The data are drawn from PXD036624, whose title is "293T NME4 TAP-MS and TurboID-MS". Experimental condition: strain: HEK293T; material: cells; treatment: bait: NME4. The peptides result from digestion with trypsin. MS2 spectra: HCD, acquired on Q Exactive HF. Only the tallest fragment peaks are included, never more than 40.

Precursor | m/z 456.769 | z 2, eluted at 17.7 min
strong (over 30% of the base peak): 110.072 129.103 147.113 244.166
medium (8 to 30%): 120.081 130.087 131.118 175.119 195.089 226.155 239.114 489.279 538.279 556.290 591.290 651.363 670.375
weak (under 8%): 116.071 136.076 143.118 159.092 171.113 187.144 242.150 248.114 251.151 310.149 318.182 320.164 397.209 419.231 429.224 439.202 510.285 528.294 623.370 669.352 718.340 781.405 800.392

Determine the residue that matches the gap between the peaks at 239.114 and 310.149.
The difference is 71.035, which corresponds to alanine (A), residue mass 71.037.

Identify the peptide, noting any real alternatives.
#1 HTAFVIPK	very strong, 99%

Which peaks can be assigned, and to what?
- 147.11: y1+
- 244.17: y2+
- 239.11: b2+
- 310.15: b3+
- 556.29: b5+
- 129.10: y1-H2O+
- 130.09: y1-NH3+
- 226.16: y2-H2O+
- 538.28: b5-H2O+
- 651.36: b6-H2O+
- 528.29: a5+
- 318.18: internal-AFV
- 320.16: internal-TAF
- 419.23: internal-TAFV
- 110.07: imm(H)
- 120.08: imm(F)

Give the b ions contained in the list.
b2, b3 and b5.

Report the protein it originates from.
Small ribosomal subunit protein uS9m (MRPS9, P82933), residues 51 to 58.